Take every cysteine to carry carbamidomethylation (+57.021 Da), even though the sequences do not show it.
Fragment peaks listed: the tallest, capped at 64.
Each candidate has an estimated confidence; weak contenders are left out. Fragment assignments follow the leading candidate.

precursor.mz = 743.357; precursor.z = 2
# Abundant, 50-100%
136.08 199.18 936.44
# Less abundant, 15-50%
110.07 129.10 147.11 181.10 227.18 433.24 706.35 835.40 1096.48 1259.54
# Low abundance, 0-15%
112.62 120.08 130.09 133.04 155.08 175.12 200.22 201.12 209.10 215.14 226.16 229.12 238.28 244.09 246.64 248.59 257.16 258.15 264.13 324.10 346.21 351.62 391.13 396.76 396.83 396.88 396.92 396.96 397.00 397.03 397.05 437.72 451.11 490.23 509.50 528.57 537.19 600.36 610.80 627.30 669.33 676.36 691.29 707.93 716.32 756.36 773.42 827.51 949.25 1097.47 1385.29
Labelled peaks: {"129.10": "y1-H2O", "130.09": "y1-NH3", "133.04": "imm. C(cam)", "136.08": "imm. Y", "147.11": "y1", "199.18": "a2", "201.12": "LS internal", "227.18": "b2", "257.16": "y2-H2O", "258.15": "y2-NH3", "324.10": "YC internal", "346.21": "y3", "391.13": "CTE internal", "433.24": "y4", "706.35": "y6", "835.40": "y7", "936.44": "y8", "1096.48": "y9", "1259.54": "y10"}
Likeliest peptide: LLYCTECLSAQK (very high, 99%)
Modifications: only the fixed ones | Elemental formula: C63H104N16O21S2 | Calculated monoisotopic mass: 1484.7003 Da | Share of listed intensity explained: 65% | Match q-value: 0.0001 | Neutral mass: 1484.699 Da

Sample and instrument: Source organism: Schistosoma mansoni. Experimental condition: material: esophageal fragment; time: adult, 45 days after mouse infection. Proteins were digested with trypsin.